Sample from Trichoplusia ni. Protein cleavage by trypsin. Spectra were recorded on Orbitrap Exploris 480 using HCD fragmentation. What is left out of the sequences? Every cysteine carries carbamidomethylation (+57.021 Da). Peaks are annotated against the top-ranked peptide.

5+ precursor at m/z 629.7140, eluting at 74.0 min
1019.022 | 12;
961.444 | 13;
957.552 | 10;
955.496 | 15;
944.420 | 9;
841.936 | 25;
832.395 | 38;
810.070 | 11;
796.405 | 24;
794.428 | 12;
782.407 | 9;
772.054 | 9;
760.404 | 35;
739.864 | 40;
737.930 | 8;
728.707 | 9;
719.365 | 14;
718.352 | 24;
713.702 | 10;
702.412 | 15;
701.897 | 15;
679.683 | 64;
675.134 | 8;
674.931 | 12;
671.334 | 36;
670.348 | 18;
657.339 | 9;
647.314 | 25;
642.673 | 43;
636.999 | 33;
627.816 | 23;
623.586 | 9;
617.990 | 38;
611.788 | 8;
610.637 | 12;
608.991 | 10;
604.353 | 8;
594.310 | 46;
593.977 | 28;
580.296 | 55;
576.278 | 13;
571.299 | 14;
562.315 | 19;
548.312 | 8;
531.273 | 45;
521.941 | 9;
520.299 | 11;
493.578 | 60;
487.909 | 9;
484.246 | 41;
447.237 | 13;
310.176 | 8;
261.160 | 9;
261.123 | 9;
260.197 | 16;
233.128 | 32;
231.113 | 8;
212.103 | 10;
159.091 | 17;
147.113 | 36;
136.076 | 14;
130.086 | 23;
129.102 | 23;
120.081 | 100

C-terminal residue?
K = lysine.

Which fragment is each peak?
y1 +K: 147.11
y2 +Y: 310.18
y3 +H: 447.24
y4 +E: 576.28
y5 +A: 647.31
y6 +A: 718.35
y7 +N: 832.40
y8 +E: 961.44
b12++: 627.82
b13++ +S: 671.33
b14++ +H: 739.86
b14+++: 493.58
b15++ +I: 796.41
b15+++: 531.27
b16+++ +F: 580.30
b17+++ +L: 617.99
b18+++ +G: 637.00
b19++ +Q: 1019.02
b19+++: 679.68
b20+++ +F: 728.71
y1-H2O: 129.10
y1-NH3: 130.09
IF internal: 261.16
Imm-F: 120.08
Imm-Y: 136.08

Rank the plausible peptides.
AAERRANSNLGNSHIFLGQFENAAEHYK
Estimated confidence: 99%
Runners-up: -

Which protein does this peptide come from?
G-protein-signaling modulator 2 (LOC113504072, A0A7E5WP89), residues 238 to 265.

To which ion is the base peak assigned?
The ion Imm-F gives the peak at m/z 120.081; it corresponds to the immonium ion of phenylalanine.